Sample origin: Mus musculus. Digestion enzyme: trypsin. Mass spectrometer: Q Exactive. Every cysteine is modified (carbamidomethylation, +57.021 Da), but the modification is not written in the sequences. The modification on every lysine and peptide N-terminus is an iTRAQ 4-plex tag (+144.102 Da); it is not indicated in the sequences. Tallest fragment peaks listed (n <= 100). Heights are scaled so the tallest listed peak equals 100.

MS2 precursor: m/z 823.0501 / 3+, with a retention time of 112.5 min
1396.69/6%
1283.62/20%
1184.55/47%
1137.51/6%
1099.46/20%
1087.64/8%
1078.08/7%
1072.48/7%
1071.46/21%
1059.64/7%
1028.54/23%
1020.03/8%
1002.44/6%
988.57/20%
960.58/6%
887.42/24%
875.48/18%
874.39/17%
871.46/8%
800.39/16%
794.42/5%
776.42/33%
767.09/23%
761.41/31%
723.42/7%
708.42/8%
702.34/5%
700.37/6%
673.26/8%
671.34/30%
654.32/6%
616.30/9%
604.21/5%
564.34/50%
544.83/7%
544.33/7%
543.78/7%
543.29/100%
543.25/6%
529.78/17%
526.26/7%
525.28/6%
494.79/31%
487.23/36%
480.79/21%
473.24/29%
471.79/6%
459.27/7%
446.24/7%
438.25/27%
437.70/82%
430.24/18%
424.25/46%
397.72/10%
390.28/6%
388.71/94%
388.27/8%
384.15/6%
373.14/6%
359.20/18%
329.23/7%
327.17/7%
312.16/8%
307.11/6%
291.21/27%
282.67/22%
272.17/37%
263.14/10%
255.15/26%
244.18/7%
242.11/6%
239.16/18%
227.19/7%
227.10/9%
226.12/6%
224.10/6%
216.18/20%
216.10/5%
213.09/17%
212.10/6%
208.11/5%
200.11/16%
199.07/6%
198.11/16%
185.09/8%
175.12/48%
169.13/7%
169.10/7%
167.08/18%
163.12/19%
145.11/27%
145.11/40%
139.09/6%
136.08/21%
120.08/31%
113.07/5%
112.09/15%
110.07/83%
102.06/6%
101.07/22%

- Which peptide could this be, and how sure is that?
  RPPS(+79.97)PDVIVLS(+79.97)DSEQPSSPR (secure, 98%)

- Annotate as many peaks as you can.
  y5 (543.29), b6-H3PO4^2 (388.71), b6^2 (437.70), b4-H3PO4 (564.34), y1 (175.12), y11-H3PO4 (1184.55), cleaved tag (145.11), y2 (272.17), b7^2 (487.23), b6-H3PO4 (776.42), b8-H3PO4^2 (494.79), y6 (671.34), b7-H3PO4^2 (438.25), y2-NH3 (255.15), y8 (887.42), imm. Q (101.07), b4-H3PO4^2 (282.67), y10-H3PO4 (1071.46), b8-H3PO4 (988.57), y12-H3PO4 (1283.62), y3 (359.20), internal PS-H2O (167.08), b7-H3PO4 (875.48), internal PD (213.09), b6 (874.39), y7 (800.39), imm. R-NH3 (112.09), y5-H2O^2 (263.14), internal PPS(+79.97)PDV (673.26), internal PDV (312.16), b9-H3PO4 (1087.64), internal PS (185.09), b9-H3PO4^2 13C (544.83), b8^2 (543.78), y4 (446.24), y6-H2O^2 (327.17), b9-H3PO4^2 (544.33), y5-NH3 (526.26), internal QP (226.12), y9 (1002.44), y6-NH3 (654.32), y13-H3PO4 (1396.69), y5-H2O (525.28), imm. E (102.06)

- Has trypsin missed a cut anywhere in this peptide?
  None present.

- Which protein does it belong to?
  Transcriptional repressor p66 alpha (Gatad2a, Q8CHY6), residues 93 to 112.

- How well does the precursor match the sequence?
  Calc. m/z 823.0511, error -1.2 ppm.

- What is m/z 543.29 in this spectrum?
  mz=543.29; ion=y5; description=the last 5 residues (PSSPR), charge 1+